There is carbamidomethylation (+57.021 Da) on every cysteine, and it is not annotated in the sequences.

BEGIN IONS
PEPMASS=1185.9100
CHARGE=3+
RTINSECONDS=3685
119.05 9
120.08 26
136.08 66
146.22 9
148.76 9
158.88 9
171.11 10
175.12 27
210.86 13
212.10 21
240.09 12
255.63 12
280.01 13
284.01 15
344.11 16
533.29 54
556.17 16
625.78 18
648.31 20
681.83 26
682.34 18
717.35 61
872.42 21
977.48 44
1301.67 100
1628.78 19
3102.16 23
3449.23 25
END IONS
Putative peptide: AVDTTGAGDSFVGALAFYLAYYPNLSLEDMLNR with an M+1 precursor (prob. 0.60)
Precursor neutral mass: 3554.708 Da (M+1 peak)
Assigned peaks:
120.08	Imm-F
136.08	Imm-Y
171.11	b2
175.12	y1
212.10	internal PN
533.29	y4
648.31	y5
872.42	y7-H2O
977.48	y8
1301.67	y11

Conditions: In terms of species, the sample is from Homo sapiens. Proteins were subjected to digestion with trypsin. The fragmentation method was HCD.